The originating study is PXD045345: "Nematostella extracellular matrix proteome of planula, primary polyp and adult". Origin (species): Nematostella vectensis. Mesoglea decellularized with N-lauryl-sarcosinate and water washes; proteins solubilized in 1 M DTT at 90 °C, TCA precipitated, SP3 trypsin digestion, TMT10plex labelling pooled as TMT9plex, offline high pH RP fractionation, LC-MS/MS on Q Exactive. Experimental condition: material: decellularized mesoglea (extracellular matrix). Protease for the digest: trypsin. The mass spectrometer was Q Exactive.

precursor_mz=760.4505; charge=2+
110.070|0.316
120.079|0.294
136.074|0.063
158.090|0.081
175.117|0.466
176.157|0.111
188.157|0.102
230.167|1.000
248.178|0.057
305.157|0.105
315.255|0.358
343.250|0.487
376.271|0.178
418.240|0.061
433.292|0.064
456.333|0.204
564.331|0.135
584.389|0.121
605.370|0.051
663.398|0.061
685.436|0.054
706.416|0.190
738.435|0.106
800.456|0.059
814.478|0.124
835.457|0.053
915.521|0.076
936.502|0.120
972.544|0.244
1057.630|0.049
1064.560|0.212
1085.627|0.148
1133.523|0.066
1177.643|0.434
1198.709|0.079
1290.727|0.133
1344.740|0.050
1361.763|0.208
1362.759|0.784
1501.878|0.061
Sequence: [TMT6plex]-IIQTETGILFR (very high, 99%)
Chemical formula: C67[13C]4H119N16[15N]O19
Calculated mass: 1518.8973 Da
Mass error: -7.1 ppm
Residues whose order the peaks leave open: none
Assigned peaks:
110.070|0.316 ?
120.079|0.294 imm F
136.074|0.063 ?
158.090|0.081 y1-NH3
175.117|0.466 y1
176.157|0.111 ?
188.157|0.102 ?
230.167|1.000 whole tag
248.178|0.057 ?
305.157|0.105 y2-NH3
315.255|0.358 a1
343.250|0.487 b1
376.271|0.178 ?
418.240|0.061 ?
433.292|0.064 ?
456.333|0.204 b2
564.331|0.135 ?
584.389|0.121 b3
605.370|0.051 y5
663.398|0.061 ?
685.436|0.054 b4
706.416|0.190 y6
738.435|0.106 ?
800.456|0.059 ?
814.478|0.124 b5
835.457|0.053 y7
915.521|0.076 b6
936.502|0.120 y8
972.544|0.244 b7
1057.630|0.049 a8
1064.560|0.212 y9
1085.627|0.148 b8
1133.523|0.066 ?
1177.643|0.434 y10
1198.709|0.079 b9
1290.727|0.133 ?
1344.740|0.050 ?
1361.763|0.208 ?
1362.759|0.784 ?
1501.878|0.061 ?